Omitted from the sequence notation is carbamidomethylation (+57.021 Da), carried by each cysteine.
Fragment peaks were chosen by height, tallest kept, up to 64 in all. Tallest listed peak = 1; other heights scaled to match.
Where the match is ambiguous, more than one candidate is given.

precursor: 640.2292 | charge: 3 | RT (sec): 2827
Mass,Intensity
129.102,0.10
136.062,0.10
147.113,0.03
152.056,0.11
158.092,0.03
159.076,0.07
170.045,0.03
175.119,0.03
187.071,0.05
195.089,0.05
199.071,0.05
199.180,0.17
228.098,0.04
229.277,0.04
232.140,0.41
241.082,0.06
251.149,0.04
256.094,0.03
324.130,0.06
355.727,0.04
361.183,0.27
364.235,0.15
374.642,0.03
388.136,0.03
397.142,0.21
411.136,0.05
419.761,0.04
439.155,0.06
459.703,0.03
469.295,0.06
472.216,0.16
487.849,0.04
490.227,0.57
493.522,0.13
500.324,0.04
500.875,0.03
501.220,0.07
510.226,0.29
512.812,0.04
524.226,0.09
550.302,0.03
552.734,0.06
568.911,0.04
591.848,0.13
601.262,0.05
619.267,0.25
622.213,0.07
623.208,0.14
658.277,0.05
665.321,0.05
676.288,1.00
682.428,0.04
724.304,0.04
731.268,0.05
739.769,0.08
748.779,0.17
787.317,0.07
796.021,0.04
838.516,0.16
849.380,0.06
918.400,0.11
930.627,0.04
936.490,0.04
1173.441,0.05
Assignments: 175.12 y1 +R, 232.14 y2 +G, 361.18 y3 +E, 490.23 y4 +E, 619.27 y5 +E, 676.29 y6 +G, 364.24 b3 +LIH, 550.30 b5 +GE, 665.32 b6 +D, 158.09 y1-NH3, 472.22 y4-H2O, 601.26 y5-H2O, 658.28 y6-H2O, 787.32 y7-H2O, 849.38 b8-H3PO4, 199.18 a2, 159.08 int GE-CO, 187.07 int GE, 195.09 int HG, 251.15 int IH, 324.13 int HGE, 388.14 int EEE, 439.16 int HGED
What it could be:
1. LIHGEDS[+79.9663]DS[+79.9663]EGEEEGR - near certain, 99%
Molecular formula: C69H109N21O39P2; Calculated mass: 1917.6667 Da; Precursor error: -0.5 ppm; From protein: (E3-independent) E2 ubiquitin-conjugating enzyme (UBE2O, Q9C0C9); Organism: Homo sapiens

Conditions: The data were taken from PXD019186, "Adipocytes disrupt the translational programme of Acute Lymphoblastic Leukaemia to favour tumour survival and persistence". The analysed material came from Homo sapiens. The study asks how bone marrow adipocytes change the signalling of acute lymphoblastic leukaemia cells. Nalm-6 cells were co-cultured with 3T3-L1 adipocytes or pre-adipocytes for 24 or 72 h, then profiled by label-free phosphoproteomics. There were two biological replicates per condition, each injected twice. The digest was prepared with trypsin. Source instrument: Q Exactive.